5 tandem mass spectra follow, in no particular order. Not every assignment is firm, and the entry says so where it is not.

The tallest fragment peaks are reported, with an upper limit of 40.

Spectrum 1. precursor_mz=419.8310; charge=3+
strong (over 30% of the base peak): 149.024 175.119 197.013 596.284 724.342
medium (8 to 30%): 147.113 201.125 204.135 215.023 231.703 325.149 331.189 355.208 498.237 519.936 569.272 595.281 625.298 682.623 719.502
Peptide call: none found

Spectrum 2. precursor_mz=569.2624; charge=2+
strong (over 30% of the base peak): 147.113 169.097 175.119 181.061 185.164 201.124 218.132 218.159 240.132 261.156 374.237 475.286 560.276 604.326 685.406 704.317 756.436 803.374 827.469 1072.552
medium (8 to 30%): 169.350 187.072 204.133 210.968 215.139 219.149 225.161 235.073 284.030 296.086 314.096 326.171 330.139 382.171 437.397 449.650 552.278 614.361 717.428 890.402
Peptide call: unknown

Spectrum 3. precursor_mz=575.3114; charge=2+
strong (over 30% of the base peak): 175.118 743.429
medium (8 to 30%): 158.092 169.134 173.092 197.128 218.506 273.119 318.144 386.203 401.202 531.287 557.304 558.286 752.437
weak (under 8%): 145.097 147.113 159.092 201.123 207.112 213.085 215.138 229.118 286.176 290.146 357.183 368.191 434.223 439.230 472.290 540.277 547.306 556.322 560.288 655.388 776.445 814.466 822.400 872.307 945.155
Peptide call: no peptide assigned

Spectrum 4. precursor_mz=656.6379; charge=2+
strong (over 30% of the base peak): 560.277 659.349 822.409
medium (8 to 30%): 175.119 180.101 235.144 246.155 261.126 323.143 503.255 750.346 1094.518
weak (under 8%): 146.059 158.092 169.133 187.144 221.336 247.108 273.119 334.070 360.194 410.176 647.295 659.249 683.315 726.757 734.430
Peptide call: unknown

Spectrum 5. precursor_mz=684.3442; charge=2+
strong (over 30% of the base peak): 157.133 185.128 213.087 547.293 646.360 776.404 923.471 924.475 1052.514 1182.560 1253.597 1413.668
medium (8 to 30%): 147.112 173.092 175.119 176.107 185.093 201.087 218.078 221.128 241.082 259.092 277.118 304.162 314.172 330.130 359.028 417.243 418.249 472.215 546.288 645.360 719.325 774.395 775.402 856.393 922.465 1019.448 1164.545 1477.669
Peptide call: no reliable match

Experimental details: Species: Homo sapiens. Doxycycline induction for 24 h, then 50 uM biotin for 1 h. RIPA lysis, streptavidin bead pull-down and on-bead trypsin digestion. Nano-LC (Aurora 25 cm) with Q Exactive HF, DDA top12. The digesting enzyme was trypsin. The mass spectrometer used for acquisition was Q Exactive HF. Fragment peaks have been charge-reduced to 1+ wherever their charge could be determined.